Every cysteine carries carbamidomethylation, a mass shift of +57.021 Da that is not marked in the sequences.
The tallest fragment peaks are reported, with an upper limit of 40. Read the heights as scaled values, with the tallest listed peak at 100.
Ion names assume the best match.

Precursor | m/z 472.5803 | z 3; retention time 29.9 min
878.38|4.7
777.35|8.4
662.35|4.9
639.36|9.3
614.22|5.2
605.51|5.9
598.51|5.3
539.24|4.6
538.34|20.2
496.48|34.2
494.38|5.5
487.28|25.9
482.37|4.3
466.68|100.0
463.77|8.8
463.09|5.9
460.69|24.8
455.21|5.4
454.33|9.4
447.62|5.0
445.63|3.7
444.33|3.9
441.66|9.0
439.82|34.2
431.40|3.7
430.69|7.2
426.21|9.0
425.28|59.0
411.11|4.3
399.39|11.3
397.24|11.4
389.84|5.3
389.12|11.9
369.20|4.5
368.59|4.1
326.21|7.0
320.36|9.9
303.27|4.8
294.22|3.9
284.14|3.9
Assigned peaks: 466.68 = prec-H2O+++, 425.28 = y_4, 439.82 = b_9++, 496.48 = b_10++, 487.28 = b_10-H2O++, 538.34 = y_5, 389.12 = b_8++, 397.24 = y_8-H2O++, 320.36 = y_6++, 639.36 = y_6, 426.21 = y_4 iso1, 777.35 = b_8, 430.69 = b_9-H2O++, 326.21 = y_3, 614.22 = b_12++, 662.35 = b_7, 303.27 = b_6++, 878.38 = b_9, 539.24 = y_5 iso1, 411.11 = b_4
Interpretation: TTHAPPGDTLVHLG, 0.99
Chemical formula: C62H98N18O20
Calculated monoisotopic mass: 1414.7205 Da
Intensity explained: 74%
Cleavages seen: 8 of 13
Precursor neutral mass: 1414.719 Da
Peptide ends: one end was not made by the enzyme
Residues the ladder does not order: T1-A4, L13-G14

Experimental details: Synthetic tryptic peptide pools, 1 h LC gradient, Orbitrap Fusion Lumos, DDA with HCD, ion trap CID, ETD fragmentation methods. Sample conditions: run type: standard; material: synthetic tryptic peptide pool. The spectra were recorded with CID fragmentation. Expect fragment mass errors of up to 0.5 m/z. Material: synthetic peptides.